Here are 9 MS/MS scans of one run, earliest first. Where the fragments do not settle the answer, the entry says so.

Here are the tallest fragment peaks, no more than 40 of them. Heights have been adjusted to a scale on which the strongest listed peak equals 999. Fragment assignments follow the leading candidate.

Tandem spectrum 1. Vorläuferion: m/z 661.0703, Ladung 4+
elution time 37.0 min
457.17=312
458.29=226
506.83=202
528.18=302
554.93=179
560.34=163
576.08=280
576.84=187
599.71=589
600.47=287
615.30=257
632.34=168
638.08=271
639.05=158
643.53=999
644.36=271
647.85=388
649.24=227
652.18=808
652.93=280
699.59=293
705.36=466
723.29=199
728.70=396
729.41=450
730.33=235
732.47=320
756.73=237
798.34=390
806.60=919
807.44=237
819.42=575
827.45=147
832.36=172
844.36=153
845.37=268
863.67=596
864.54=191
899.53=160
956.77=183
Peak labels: 457.17 (y4); 528.18 (y5); 615.30 (y6); 729.41 (y7); 844.36 (y8); 599.71 (b11^2); 728.70 (b13^2); 806.60 (b15^2); 899.53 (b17^2); 832.36 (b24^3); 699.59 (b6 or b20-H2O^3); 827.45 (y8-NH3 or y16-H2O^2); 730.33 (y7+i)
Best match: INKEDVAISVKEEGVN[Deamidated]ADNSAAHTE
Confidence in the match: 60%
Not ruled out: INKEDVAISVKEEGVNADN[Deamidated]SAAHTE (prob. 15%); IN[Deamidated]KEDVAISVKEEGVNADNSAAHTE (prob. 10%); something else (prob. 15%)
Localization is not certain.

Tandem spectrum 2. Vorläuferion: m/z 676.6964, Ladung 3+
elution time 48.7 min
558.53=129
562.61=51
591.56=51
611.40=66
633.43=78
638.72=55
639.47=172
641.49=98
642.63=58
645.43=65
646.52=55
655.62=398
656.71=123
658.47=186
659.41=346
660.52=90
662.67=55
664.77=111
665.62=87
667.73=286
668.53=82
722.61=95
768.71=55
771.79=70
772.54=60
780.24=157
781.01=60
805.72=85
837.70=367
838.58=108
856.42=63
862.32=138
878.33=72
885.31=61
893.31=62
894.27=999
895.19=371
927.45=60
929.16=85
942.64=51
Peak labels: 558.53 (y10^2); 837.70 (y15^2); 894.27 (y16^2); 856.42 (b15^2)
Best match: IKLNDN[Deamidated]VDIVGM[Oxidation]RPEIGK
Confidence in the match: 30%
Not ruled out: IKLN[Deamidated]DNVDIVGM[Oxidation]RPEIGK (prob. 25%); something else (prob. 45%)
Localization is not certain.

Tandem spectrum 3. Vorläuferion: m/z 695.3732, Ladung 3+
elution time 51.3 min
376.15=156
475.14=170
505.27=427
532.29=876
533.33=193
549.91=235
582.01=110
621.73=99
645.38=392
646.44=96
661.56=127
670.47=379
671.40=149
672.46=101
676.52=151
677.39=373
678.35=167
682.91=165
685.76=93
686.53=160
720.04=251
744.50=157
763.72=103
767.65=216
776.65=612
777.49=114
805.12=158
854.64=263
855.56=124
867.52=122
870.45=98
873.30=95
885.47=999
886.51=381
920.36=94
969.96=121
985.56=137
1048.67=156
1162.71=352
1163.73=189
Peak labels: 376.15 (y3); 475.14 (y4); 532.29 (y5); 645.38 (y6); 744.50 (y7); 873.30 (y8); 549.91 (y10^2); 763.72 (y14^2); 870.45 (b8); 985.56 (b9); 720.04 (b13^2); 776.65 (b14^2); 805.12 (b15^2); 854.64 (b16^2); 661.56 (b12-H2O^2); 767.65 (b14-H2O^2); 670.47 (b6 or b12^2); 533.33 (y5+i); 646.44 (y6+i)
Best match: KVETVLAEDPQEVLGVNSR as its M+1 isotope
Confidence in the match: 99%
Intensity explained: 50% | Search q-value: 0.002

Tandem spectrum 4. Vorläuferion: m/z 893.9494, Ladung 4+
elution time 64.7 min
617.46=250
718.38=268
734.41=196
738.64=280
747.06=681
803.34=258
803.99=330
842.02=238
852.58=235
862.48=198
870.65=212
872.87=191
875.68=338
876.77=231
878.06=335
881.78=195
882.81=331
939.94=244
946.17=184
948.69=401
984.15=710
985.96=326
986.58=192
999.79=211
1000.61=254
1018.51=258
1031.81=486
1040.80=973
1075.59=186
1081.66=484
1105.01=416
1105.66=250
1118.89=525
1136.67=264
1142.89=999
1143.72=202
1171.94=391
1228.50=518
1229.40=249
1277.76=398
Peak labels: 617.46 (y6); 718.38 (y7); 1018.51 (y10); 948.69 (y19^2); 984.15 (y20^2); 1040.80 (y21^2); 1118.89 (y33^3); 747.06 (b14^2); 803.34 (b15^2); 946.17 (b18^2); 1171.94 (b23^2); 1228.50 (b24^2); 1277.76 (b25^2); 985.96 (b29^3); 1105.01 (b33^3); 1142.89 (b34^3)
Best match: AM[Oxidation]QDLGFEKGDANVLALTDAGHAIVDGQTSQAAIK as its M+1 isotope
Confidence in the match: 85%
Not ruled out: something else (prob. 15%)
Intensity explained: 54% | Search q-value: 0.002

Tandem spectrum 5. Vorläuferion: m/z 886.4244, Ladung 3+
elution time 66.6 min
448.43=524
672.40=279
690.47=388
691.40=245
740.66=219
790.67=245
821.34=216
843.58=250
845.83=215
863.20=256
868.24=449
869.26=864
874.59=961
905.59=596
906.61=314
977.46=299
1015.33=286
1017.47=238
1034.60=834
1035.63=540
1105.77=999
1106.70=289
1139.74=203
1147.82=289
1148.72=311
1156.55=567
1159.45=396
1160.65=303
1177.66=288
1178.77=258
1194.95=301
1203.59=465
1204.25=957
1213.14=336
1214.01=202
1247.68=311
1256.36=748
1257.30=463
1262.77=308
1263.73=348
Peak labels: 448.43 (y4); 906.61 (y8); 1035.63 (y9); 1148.72 (y10); 1263.73 (y11); 1156.55 (y21^2); 1262.77 (b12)
Best match: MTIQTVTADSITMDIEDN[Deamidated]DITLSK as its M+1 isotope
Confidence in the match: 65%
Not ruled out: MTIQ[Deamidated]TVTADSITMDIEDNDITLSK as its M+1 isotope (prob. 20%); something else (prob. 15%)

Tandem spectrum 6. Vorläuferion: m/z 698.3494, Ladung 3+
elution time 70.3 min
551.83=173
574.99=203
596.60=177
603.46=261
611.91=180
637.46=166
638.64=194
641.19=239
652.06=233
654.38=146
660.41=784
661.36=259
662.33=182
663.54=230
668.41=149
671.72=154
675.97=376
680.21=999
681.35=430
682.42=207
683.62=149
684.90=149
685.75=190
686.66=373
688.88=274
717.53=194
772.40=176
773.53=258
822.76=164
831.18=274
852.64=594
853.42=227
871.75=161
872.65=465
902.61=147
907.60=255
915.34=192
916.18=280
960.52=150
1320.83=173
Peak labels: 603.46 (y5); 660.41 (y6); 773.53 (y7); 902.61 (y8); 831.18 (y16^2); 596.60 (b12^2); 1320.83 (b13); 717.53 (b14^2); 852.64 (b17^2); 551.83 (b11-H2O^2); 652.06 (b13-H2O^2); 907.60 (b18-H2O^2); 661.36 (y6+i)
Best match: N[Deamidated]GM[Oxidation]LPGLYGTVAELGNVQSR
Confidence in the match: 65%
Not ruled out: something else (prob. 35%)

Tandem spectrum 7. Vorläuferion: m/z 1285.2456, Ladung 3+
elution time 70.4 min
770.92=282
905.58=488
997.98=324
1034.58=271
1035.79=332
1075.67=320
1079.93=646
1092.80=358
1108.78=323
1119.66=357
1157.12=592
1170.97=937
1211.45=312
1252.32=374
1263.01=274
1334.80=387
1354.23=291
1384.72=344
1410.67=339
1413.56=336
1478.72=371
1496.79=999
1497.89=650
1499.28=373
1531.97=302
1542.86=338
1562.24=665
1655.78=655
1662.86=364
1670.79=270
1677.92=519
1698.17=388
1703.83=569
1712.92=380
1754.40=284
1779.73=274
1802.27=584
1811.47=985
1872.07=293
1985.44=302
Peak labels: 905.58 (y8); 1034.58 (y9); 1263.01 (y23^2); 1872.07 (b16); 1079.93 (b19^2); 1531.97 (b27^2)
Best match: DVSEN[Deamidated]TEYDKM[Oxidation]TIQTVTADSITMDIEDNDITLSK as its M+1 isotope
Confidence in the match: 25%
Not ruled out: DVSENTEYDKM[Oxidation]TIQ[Deamidated]TVTADSITMDIEDNDITLSK as its M+1 isotope (prob. 10%); DVSENTEYDKMTIQTVTADSITM[Oxidation]DIEDNDITLSK as its M+2 isotope (prob. 10%); DVSENTEYDKM[Oxidation]TIQTVTADSITMDIEDNDITLSK as its M+2 isotope (prob. 5%); something else (prob. 50%)

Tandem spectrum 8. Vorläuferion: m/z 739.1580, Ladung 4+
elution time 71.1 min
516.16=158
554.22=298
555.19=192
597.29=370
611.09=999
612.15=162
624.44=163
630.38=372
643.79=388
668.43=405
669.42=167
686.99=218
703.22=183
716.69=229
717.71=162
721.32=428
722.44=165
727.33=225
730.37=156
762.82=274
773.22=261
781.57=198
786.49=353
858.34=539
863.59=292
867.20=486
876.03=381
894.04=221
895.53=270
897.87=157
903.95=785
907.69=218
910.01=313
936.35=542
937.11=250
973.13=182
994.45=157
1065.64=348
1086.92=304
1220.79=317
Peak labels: 597.29 (y5); 668.43 (y6); 781.57 (y7); 895.53 (y8); 1065.64 (y10); 867.20 (y17^2); 994.45 (b9); 1220.79 (b11); 611.09 (b11^2); 716.69 (b13^2); 773.22 (b14^2); 894.04 (b17^2); 973.13 (b19^2); 1086.92 (b21^2); 669.42 (y6+i)
Best match: IIAQERPDALLPNLGGQTGLNLASSLYK as its M+1 isotope
Confidence in the match: 85%
Not ruled out: something else (prob. 15%)
Intensity explained: 40%

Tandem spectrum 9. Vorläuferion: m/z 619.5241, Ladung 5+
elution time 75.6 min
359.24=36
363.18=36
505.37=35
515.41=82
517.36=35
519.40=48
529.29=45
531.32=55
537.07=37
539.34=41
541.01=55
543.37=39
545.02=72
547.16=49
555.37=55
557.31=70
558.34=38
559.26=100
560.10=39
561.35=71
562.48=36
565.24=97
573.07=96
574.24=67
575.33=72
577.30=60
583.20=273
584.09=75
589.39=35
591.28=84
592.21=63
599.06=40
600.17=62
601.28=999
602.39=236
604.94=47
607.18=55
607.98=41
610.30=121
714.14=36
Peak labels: none
Best match: unknown

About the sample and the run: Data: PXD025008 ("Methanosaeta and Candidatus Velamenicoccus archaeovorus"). Conditions of this sample: run type: fraction series; organism: Methanosaeta and Candidatus Velamenicoccus archaeovorus (enrichment culture); material: cells; medium: methanogenic medium with limonene as carbon source; fraction: gel slice 02. Proteins were cut into peptides with trypsin. Instrument and fragmentation method: LTQ Orbitrap Velos, CID. Fragment m/z values are accurate only to about 0.5.